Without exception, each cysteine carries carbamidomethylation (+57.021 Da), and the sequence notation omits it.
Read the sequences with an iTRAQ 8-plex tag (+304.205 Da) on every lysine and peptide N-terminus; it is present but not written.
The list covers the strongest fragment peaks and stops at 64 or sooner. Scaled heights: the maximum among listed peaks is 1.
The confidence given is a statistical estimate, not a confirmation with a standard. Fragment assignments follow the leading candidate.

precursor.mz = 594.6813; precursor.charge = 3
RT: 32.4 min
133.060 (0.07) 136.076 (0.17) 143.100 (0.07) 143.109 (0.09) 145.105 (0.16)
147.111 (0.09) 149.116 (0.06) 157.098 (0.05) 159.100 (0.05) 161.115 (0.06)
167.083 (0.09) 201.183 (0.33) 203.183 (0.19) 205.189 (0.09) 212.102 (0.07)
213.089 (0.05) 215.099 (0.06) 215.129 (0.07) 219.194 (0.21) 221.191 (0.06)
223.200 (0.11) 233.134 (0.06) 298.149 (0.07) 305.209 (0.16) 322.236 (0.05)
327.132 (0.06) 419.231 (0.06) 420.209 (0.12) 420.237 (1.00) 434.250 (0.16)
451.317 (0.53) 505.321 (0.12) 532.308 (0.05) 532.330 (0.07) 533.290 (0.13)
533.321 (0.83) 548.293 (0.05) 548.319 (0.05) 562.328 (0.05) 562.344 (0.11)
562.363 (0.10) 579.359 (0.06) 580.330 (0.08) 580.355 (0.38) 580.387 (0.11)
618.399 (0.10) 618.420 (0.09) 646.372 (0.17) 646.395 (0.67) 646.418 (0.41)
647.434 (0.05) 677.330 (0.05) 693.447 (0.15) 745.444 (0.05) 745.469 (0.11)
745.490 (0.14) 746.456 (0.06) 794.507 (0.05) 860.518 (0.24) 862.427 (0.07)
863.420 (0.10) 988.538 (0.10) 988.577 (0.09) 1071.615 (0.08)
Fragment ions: 451.317 y(1) +K, 580.355 y(2) +E, 693.447 y(3) +I, 794.507 y(4) +T, 420.237 b(1) +D, 533.321 b(2) +L, 646.418 b(3) +L, 745.469 b(4) +V, 860.518 b(5) +D, 988.577 b(6) +Q, 562.344 y(2)-H2O, 1071.615 b(7)-H2O, 505.321 a(2), 618.420 a(3)
Top candidate: DLLVDQTIEK
Chance of being right: 0.65
Next best: DLIVDQTIEK (0.30)
Neutral mass: 1781.022 Da

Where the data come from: The sample was prepared from Felis catus. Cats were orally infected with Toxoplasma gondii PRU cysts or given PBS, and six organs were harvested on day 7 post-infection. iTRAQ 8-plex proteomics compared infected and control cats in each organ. Experimental condition: time: 7 days post-infection. enzyme=trypsin. Spectra were acquired on TripleTOF 5600.